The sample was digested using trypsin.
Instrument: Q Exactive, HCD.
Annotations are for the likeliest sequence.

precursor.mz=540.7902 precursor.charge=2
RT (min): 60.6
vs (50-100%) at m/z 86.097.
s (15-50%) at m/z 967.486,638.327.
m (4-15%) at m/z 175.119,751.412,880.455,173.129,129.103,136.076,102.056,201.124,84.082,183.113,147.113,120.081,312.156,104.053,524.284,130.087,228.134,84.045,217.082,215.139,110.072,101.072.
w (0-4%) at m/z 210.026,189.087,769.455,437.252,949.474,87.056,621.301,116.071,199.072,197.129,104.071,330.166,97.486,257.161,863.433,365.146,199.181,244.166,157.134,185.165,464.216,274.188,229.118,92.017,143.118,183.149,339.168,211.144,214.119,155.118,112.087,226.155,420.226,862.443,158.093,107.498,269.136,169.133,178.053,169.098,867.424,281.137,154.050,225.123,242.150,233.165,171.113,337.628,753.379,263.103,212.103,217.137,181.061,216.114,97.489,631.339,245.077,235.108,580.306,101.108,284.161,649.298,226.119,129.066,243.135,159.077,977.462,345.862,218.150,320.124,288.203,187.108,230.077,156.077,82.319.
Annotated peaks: 175.119 is y1 +R; 274.188 is y2 +V; 437.252 is y3 +Y; 524.284 is y4 +S; 638.327 is y5 +N; 751.412 is y6 +L; 880.455 is y7 +E; 967.486 is y8 +S; 201.124 is b2 +IS; 330.166 is b3 +E; 158.093 is y1-NH3; 257.161 is y2-NH3; 420.226 is y3-NH3; 621.301 is y5-NH3; 862.443 is y7-H2O; 863.433 is y7-NH3; 949.474 is y8-H2O; 183.113 is b2-H2O; 312.156 is b3-H2O; 173.129 is a2; 189.087 is internal SE-CO; 199.072 is internal SE-H2O; 215.139 is internal EL-CO; 217.082 is internal SE; 225.123 is internal EL-H2O; 228.134 is internal LN; 243.135 is internal EL; 365.146 is internal NSY; 464.216 is internal NSYV; 84.045 is Imm-E-H2O; 86.097 is Imm-L/I; 87.056 is Imm-N; 102.056 is Imm-E; 112.087 is Imm-R-NH3; 136.076 is Imm-Y
Best candidate: ISELNSYVR (0.99)
Molecular formula: C47H77N13O16
Mass error: +4.4 ppm
Matched intensity: 67%
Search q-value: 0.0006
Stretches of unproven order: none